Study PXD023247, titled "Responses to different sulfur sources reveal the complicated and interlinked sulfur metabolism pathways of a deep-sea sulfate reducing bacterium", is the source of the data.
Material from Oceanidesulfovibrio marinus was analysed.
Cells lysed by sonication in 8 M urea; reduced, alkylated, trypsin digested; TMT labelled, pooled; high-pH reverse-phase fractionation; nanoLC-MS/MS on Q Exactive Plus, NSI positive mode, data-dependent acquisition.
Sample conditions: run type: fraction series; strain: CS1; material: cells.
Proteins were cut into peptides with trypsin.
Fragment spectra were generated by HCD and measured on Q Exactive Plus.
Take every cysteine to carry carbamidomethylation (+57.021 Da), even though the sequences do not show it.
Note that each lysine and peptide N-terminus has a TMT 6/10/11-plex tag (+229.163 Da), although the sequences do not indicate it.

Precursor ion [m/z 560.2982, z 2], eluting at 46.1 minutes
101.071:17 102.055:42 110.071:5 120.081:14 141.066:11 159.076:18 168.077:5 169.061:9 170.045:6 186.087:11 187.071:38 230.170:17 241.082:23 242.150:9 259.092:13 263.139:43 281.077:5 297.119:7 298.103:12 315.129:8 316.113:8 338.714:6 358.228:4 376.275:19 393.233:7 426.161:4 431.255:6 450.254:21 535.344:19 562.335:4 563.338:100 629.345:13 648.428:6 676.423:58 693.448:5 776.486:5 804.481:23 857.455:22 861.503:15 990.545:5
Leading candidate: QGVDLDPF
Probability: 35%
Neutral mass: 1118.582 Da
Assignments:
263.139	y2
857.455	b6
230.170	tag ion
101.071	imm(Q)
120.081	imm(F)
629.345	b4
358.228	b1